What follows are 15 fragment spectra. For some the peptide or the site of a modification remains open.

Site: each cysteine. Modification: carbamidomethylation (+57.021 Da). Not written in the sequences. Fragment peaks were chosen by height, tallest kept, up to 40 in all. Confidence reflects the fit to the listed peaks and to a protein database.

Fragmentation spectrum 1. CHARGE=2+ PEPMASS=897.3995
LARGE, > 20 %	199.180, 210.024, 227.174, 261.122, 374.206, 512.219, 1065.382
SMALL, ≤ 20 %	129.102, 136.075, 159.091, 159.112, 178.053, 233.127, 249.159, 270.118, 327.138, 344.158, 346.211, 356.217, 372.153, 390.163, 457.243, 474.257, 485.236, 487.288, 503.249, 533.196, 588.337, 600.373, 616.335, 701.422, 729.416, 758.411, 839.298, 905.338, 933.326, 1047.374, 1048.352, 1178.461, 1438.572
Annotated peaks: none made
Interpretation: unknown
Precursor neutral mass: 1792.784 Da

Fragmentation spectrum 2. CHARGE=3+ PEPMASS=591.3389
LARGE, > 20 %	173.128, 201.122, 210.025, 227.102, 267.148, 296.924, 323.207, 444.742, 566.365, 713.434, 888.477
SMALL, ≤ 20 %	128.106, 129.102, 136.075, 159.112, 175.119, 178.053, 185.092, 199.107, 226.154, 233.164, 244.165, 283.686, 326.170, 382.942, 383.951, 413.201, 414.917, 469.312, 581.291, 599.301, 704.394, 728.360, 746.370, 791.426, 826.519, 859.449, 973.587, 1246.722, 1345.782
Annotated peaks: none made
Interpretation: not identified
Precursor neutral mass: 1770.995 Da

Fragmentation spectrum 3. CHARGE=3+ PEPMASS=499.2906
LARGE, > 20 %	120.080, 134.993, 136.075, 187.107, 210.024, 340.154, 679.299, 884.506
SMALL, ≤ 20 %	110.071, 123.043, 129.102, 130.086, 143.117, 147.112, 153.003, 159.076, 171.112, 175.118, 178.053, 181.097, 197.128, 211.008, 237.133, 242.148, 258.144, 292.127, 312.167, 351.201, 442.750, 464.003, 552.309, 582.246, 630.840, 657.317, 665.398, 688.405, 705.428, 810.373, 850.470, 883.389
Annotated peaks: 147.112 [y1] | 884.506 [y7] | 442.750 [y7^2] | 159.076 [b2] | 258.144 [b3] | 129.102 [y1-H2O] | 130.086 [y1-NH3] | 110.071 [H immonium] | 136.075 [Y immonium]
Interpretation: TGVAAVIPQHLYVK (prob. 50%) or anything else (prob. 50%)
Precursor neutral mass: 1494.850 Da

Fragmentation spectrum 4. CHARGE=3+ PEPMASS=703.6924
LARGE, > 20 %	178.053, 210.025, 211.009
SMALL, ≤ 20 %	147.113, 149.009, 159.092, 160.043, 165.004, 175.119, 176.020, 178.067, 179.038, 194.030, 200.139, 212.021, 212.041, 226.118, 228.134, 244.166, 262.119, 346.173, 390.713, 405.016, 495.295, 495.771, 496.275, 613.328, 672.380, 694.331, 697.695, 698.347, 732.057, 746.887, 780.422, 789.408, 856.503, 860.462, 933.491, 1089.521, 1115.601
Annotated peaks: 175.119 [y1] | 672.380 [y5] | 856.503 [y7] | 1115.601 [y9] | 933.491 [y16^2] | 697.695 [prec-H2O^3]
Interpretation: QDPTGRNPQMQALLQQQR (prob. 80%) or anything else (prob. 20%)
Precursor neutral mass: 2108.055 Da

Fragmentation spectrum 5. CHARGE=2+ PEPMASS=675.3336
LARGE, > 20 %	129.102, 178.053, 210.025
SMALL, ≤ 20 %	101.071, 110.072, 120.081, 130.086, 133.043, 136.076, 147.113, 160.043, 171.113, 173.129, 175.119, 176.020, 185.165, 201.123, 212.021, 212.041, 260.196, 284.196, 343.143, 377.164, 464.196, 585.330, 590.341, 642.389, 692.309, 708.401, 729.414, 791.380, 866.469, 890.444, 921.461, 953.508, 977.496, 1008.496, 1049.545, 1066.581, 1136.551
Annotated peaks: 147.113 [y1] | 590.341 [y4] | 890.444 [y7] | 129.102 [y1-H2O] | 130.086 [y1-NH3] | 343.143 [b3-H2O] | 133.043 [a1]
Interpretation: CVTVEGNWKEK (prob. 65%) or VNQSQSSVEMLK (prob. 10%) or anything else (prob. 25%)
Another sequence also explains some of the peaks.
Precursor neutral mass: 1348.653 Da

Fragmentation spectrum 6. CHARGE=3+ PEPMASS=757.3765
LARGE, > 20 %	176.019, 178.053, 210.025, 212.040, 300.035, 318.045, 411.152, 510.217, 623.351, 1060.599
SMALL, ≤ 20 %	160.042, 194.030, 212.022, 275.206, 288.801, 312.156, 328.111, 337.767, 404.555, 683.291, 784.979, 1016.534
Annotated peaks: none made
Interpretation: unidentified
Precursor neutral mass: 2269.108 Da

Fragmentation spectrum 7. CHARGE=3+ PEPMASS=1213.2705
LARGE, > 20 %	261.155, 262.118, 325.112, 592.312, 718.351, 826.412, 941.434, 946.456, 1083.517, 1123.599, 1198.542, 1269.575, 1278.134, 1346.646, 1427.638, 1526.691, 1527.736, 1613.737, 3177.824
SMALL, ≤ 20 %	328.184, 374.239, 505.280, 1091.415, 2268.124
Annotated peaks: 261.155 [y2] | 374.239 [y3] | 505.280 [y4] | 592.312 [y5] | 826.412 [y7] | 941.434 [y8] | 1198.542 [y11] | 1269.575 [y12] | 1427.638 [y14] | 1613.737 [y16] | 1346.646 [y27^2] | 262.118 [b2] | 718.351 [b6] | 946.456 [b8] | 1083.517 [b9] | 1278.134 [b25^2]
Interpretation: FNLSQQIDHPGPPKGASLHSVSAADAADSFSMLNK (prob. 90%)
Chemical formula: C158H245N45O52S
Intensity explained: 74%
Precursor neutral mass: 3636.790 Da
Residues whose order the peaks leave open: F1-N2, L3-Q6, I7-D8, P10-H19, S20-V21, S22-A23, S29-F30, N34-K35

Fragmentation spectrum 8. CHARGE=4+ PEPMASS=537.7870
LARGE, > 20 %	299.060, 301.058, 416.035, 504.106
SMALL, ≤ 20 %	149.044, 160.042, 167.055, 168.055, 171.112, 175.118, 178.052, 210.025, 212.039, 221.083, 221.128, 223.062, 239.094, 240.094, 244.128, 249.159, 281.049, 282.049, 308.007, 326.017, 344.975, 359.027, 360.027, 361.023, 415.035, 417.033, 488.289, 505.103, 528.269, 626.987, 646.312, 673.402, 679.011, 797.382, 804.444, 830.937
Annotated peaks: 488.289 [y4] | 673.402 [y6] | 804.444 [y7] | 626.987 [y16^3] | 679.011 [y18^3] | 171.112 [b2]
Interpretation: LGVSMKNDEKELMGKPLMK (prob. 90%)
Chemical formula: C92H162N24O28S3
Intensity explained: 6%
From protein: Elongation factor 2 (LOS1, Q9ASR1)
Precursor neutral mass: 2147.119 Da
Residues whose order the peaks leave open: S4-L12, G14-K15, P16-K19

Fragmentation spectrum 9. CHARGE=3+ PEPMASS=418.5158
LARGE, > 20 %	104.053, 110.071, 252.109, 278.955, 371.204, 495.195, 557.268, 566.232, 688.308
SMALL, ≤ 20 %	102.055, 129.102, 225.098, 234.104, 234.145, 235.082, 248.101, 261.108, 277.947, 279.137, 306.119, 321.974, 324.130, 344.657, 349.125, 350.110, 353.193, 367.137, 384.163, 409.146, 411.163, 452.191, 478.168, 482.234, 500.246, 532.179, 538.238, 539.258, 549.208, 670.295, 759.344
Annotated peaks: 234.145 [y2] | 371.204 [y3] | 500.246 [y4] | 557.268 [y5] | 279.137 [y5^2] | 688.308 [y6] | 344.657 [y6^2] | 759.344 [y7] | 252.109 [b2] | 367.137 [b3] | 495.195 [b4] | 248.101 [b4^2] | 566.232 [b5] | 129.102 [y1-H2O] | 353.193 [y3-H2O] | 482.234 [y4-H2O] | 539.258 [y5-H2O] | 670.295 [y6-H2O] | 235.082 [b2-NH3] | 349.125 [b3-H2O] | 350.110 [b3-NH3] | 478.168 [b4-NH3] | 549.208 [b5-NH3] | 538.238 [a5] | 225.098 [int(HS)] | 306.119 [int(GEH-H2O)] | 324.130 [int(GEH)] | 411.163 [int(GEHS)] | 452.191 [int(HDQA)] | 102.055 [E immonium] | 104.053 [M immonium] | 110.071 [H immonium]
Interpretation: NHDQAMGEHSK (prob. 99%)
Chemical formula: C49H76N18O19S
Intensity explained: 80%
Precursor neutral mass: 1252.526 Da
Residues whose order the peaks leave open: N1-H2, S10-K11

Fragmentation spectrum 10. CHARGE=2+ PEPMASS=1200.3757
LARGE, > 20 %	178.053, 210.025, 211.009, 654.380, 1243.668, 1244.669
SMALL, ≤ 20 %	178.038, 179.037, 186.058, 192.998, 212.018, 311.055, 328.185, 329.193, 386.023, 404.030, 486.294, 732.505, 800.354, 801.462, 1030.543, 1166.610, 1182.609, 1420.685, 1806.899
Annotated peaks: none made
Interpretation: none found
Precursor neutral mass: 2398.737 Da

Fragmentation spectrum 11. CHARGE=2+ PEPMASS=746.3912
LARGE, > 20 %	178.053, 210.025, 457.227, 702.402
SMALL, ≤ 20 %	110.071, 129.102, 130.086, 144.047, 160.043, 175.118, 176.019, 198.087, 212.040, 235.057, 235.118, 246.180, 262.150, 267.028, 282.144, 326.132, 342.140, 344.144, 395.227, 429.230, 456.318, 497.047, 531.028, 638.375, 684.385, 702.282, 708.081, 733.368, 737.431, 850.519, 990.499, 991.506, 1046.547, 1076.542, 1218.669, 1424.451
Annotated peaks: none made
Interpretation: no reliable match
Precursor neutral mass: 1490.768 Da

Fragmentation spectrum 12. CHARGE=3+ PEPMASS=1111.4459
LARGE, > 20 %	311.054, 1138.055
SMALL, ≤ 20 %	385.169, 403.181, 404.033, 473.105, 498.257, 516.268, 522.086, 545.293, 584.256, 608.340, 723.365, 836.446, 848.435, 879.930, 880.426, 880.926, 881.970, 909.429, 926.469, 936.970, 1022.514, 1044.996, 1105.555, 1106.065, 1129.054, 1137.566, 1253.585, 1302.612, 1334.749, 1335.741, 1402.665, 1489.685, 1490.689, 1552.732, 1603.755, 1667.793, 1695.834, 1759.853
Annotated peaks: none made
Interpretation: unassigned
Precursor neutral mass: 3331.316 Da

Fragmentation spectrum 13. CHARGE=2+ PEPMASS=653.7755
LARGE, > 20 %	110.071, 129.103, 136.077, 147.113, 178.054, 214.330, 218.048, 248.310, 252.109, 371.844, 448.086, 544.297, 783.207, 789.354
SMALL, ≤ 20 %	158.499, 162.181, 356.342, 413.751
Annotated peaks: none made
Interpretation: unknown
Precursor neutral mass: 1305.536 Da

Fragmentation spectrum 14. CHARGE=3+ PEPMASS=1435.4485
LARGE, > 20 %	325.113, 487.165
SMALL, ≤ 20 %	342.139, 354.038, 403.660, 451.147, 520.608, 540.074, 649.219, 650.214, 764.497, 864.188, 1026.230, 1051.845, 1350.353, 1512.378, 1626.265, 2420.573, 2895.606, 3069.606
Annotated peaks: none made
Interpretation: unknown
Precursor neutral mass: 4303.324 Da

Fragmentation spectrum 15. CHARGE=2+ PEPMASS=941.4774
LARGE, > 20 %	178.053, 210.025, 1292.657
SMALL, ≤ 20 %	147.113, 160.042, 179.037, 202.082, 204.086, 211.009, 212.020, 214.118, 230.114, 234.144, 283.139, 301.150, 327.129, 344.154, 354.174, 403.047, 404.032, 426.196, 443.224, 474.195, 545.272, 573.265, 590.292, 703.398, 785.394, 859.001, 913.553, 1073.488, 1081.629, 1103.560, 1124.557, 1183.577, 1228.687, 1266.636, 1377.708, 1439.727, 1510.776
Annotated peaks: 147.113 [y1] | 1292.657 [y11] | 1439.727 [y12] | 1510.776 [y13] | 443.224 [b4] | 590.292 [b5] | 354.174 [b3-H2O] | 426.196 [b4-NH3] | 573.265 [b5-NH3]
Interpretation: QKDAFHVMGYCLLTAK (prob. 50%) or anything else (prob. 50%)
Precursor neutral mass: 1880.940 Da

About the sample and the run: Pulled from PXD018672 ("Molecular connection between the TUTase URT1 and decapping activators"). The origin of the sample is Arabidopsis thaliana. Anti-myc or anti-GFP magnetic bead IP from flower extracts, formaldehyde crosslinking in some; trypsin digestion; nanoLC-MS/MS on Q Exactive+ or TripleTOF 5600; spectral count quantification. Cleavage enzyme: trypsin.